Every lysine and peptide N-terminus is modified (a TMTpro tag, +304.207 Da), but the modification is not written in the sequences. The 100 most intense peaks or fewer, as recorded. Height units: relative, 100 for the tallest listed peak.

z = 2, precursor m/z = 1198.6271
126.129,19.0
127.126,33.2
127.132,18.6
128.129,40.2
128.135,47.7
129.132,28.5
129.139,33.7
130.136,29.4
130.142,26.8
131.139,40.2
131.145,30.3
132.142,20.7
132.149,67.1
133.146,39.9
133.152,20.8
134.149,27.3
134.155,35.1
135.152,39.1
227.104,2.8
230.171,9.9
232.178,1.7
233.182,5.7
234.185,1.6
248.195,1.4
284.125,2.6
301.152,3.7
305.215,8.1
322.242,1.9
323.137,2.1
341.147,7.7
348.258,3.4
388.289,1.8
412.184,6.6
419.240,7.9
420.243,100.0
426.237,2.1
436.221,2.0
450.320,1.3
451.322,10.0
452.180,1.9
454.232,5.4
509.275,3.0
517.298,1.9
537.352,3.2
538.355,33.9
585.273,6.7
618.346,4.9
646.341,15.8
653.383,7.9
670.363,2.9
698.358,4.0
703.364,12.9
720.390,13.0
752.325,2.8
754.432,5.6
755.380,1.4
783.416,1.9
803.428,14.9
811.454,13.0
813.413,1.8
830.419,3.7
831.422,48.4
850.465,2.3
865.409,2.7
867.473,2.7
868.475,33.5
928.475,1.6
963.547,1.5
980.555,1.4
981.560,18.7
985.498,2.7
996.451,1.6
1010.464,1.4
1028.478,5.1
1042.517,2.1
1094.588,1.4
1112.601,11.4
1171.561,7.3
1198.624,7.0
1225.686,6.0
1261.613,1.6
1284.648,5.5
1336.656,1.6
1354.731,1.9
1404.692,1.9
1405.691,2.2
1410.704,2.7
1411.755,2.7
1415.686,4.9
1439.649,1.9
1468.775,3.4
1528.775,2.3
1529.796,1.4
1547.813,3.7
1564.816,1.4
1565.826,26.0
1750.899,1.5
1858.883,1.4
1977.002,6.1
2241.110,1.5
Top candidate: DPEGQPGGELMLGGTDSK (0.99)
Modifications: only the fixed ones
Intensity explained: 90%
Bonds covered: 17 of 17
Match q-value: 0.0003
Neutral mass: 2395.240 Da
Assigned peaks:
- 126.129: reporter ion
- 127.126: reporter ion
- 127.132: reporter ion
- 128.129: reporter ion
- 128.135: reporter ion
- 129.132: reporter ion
- 129.139: reporter ion
- 130.136: reporter ion
- 130.142: reporter ion
- 131.139: reporter ion
- 131.145: reporter ion
- 132.142: reporter ion
- 132.149: reporter ion
- 133.146: reporter ion
- 133.152: reporter ion
- 134.149: reporter ion
- 134.155: reporter ion
- 135.152: reporter ion
- 227.104: int PE
- 284.125: int PEG
- 305.215: tag ion
- 341.147: int PGGE
- 412.184: int PEGQ
- 420.243: b1
- 451.322: y1
- 454.232: int PGGEL
- 517.298: b2
- 538.355: y2
- 585.273: int PGGELM
- 618.346: a3
- 646.341: b3
- 653.383: y3
- 703.364: b4
- 754.432: y4
- 783.416: y13²⁺
- 803.428: a5
- 811.454: y5
- 813.413: b5-H2O
- 831.422: b5
- 850.465: y6-H2O
- 868.475: y6
- 928.475: b6
- 963.547: y7-H2O
- 981.560: y7
- 985.498: b7
- 1042.517: b8
- 1094.588: y8-H2O
- 1112.601: y8
- 1171.561: b9
- 1198.624: prec²⁺
- 1225.686: y9
- 1284.648: b10
- 1354.731: y10
- 1411.755: y11
- 1415.686: b11
- 1468.775: y12
- 1528.775: b12
- 1547.813: y13-H2O
- 1565.826: y13
- 1750.899: y15
- 1858.883: b16
- 1977.002: y17

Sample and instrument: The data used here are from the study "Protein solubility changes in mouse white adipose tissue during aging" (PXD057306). Material from Mus musculus was analysed. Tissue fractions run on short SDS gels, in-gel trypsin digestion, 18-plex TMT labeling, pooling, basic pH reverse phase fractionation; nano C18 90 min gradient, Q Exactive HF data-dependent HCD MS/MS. Experimental condition: run type: fraction series; material: white adipose tissue; fraction: basic pH reverse phase fraction 19. Protein cleavage by trypsin. MS2 spectra: HCD, acquired on Q Exactive HF.